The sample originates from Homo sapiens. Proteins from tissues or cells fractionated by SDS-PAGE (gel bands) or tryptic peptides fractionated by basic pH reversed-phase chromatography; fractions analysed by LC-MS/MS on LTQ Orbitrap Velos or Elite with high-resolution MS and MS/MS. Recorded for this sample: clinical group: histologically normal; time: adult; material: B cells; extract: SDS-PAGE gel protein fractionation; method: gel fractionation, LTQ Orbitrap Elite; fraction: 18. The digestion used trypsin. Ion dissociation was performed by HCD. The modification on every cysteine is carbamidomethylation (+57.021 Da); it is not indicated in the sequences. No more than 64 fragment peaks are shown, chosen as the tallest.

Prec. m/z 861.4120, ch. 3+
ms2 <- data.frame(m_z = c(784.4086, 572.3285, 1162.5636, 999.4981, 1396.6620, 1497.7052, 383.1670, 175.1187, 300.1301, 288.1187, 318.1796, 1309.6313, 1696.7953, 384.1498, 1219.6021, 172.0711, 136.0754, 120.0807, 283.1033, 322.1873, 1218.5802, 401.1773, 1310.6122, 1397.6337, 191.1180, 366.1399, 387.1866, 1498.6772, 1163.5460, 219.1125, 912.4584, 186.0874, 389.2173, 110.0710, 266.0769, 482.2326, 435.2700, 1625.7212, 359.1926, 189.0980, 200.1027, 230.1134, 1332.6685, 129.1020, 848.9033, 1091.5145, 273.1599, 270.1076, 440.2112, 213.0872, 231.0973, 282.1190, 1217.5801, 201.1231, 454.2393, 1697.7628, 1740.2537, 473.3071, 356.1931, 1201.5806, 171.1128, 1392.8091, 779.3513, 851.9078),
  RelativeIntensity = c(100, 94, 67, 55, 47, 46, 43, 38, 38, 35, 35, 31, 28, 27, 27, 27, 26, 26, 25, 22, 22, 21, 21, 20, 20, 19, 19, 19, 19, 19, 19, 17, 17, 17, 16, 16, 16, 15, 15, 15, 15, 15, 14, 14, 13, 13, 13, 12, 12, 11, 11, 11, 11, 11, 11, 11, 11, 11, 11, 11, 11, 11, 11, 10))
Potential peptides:
1. NGQTVTEGVAQTSFYSQPDHLFR (secure)
Precursor error: -2.2 ppm | Matched intensity: 69% | From protein: HLA class II histocompatibility antigen, DO alpha chain (HLA-DOA, P06340) | Residues whose order the peaks leave open: N1-G2, V5-V9, A10-Q11, P18-D19
Ions assigned: immonium H 110.0710, immonium F 120.0807, immonium Y 136.0754, VA internal 171.1128, b2+ 172.0711, y1+ 175.1187, GQ internal 186.0874, AQ internal 200.1027, TV internal 201.1231, PD internal 213.0872, QT internal 230.1134, TE internal 231.0973, TEG-H2O internal 270.1076, b3-H2O+ 282.1190, b3-NH3+ 283.1033, TEG internal 288.1187, b3+ 300.1301, y2+ 322.1873, GVAQ internal 356.1931, b4-H2O+ 383.1670, b4-NH3+ 384.1498, VTEG internal 387.1866, b4+ 401.1773, y3+ 435.2700, b5-H2O+ 482.2326, y4+ 572.3285, y6+ 784.4086, y14++ 848.9033, y7+ 912.4584, y8+ 999.4981, y9+ 1162.5636, y10+ 1309.6313, y11+ 1396.6620, y12+ 1497.7052, y14+ 1696.7953